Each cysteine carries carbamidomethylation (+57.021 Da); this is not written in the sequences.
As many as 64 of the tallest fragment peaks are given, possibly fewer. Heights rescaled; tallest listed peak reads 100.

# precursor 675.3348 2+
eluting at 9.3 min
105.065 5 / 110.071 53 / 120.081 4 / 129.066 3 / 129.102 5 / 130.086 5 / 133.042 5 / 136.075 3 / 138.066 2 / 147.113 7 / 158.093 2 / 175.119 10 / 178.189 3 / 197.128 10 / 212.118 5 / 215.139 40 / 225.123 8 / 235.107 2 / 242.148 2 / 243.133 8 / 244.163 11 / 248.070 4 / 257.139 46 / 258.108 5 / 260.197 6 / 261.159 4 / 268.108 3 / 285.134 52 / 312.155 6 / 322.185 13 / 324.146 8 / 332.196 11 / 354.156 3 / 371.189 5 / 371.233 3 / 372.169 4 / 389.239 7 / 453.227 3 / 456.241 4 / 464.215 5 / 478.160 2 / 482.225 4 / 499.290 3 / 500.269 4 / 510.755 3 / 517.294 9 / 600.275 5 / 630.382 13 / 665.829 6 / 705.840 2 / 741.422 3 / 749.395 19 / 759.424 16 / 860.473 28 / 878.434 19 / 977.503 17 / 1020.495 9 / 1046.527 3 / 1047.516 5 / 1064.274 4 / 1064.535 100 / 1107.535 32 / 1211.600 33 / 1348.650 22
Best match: ELSCTELQELK
Estimated confidence: near certain, 99%
Modified residues: only the fixed ones
Calculated monoisotopic mass: 1348.6544 Da
Error: +0.5 ppm
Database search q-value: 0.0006
Neutral mass: 1348.655 Da
Order taken from the database: E1-L2
Marked peaks:
y1: 147.113
y2: 260.197
y3: 389.239
y4: 517.294
y5: 630.382
y6: 759.424
y7: 860.473
y8: 1020.495
y8^2: 510.755
y9: 1107.535
b2: 243.133
y1-H2O: 129.102
y1-NH3: 130.086
y4-H2O: 499.290
y4-NH3: 500.269
b2-H2O: 225.123
b3-H2O: 312.155
a2: 215.139
int(SCTE): 478.160
immonium C(cam): 133.042

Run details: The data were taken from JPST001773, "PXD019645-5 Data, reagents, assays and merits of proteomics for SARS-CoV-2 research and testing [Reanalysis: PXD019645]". Cell lysate digested and fractionated offline (about 48 fractions); fractions analysed by LC-MS/MS on an Orbitrap Fusion Lumos, processed with MaxQuant. The protein sample was treated with trypsin for digestion. What were the spectra measured on? Orbitrap Fusion Lumos.